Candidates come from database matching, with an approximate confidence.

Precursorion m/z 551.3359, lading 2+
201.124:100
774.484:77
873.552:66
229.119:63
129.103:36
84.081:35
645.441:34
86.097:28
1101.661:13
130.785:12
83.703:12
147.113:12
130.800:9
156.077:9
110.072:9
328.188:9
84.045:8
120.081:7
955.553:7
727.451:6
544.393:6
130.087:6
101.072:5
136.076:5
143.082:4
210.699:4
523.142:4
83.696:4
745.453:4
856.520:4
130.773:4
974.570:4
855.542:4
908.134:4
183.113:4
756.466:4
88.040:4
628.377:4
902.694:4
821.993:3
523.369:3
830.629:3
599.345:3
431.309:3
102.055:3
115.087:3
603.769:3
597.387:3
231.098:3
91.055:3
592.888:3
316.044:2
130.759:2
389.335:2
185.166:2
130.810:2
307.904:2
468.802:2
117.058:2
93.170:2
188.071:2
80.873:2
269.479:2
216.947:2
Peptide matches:
1. DIVETLRKK (0.99)
Modifications: none
Monoisotopic mass: 1100.6554 Da
Mass error: +1.7 ppm
Share of listed intensity explained: 75%
Measured neutral mass: 1100.657 Da
Labelled peaks: 84.05 = immonium E-H2O | 84.08 = immonium K-NH3 | 86.10 = immonium L/I | 88.04 = a1 | 102.06 = immonium E | 129.10 = y1-H2O | 130.09 = y1-NH3 | 147.11 = y1 | 201.12 = a2 | 229.12 = b2 | 231.10 = ET internal | 328.19 = b3 | 431.31 = y3 | 544.39 = y4 | 645.44 = y5 | 756.47 = y6-H2O | 774.48 = y6 | 855.54 = y7-H2O | 856.52 = y7-NH3 | 873.55 = y7 | 955.55 = b8 | 1101.66 = prec

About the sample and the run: The biological source of the sample is Homo sapiens. The study sought tumor-specific antigens for an anti-leukemia vaccine by deep profiling of MHC class I-presented peptides from primary acute myeloid leukemia samples of 19 patients. Immunopeptidomes were searched against personalized canonical proteomes derived from each patient's RNA sequencing. One patient sample was expanded as a xenograft tumor in immunodeficient mice. Sample conditions: material: leukemic blasts; clinical group: acute myeloid leukemia; extract: MHC class I peptides. Enzyme field: none; sample not digested. For these measurements the instrument was Q Exactive HF.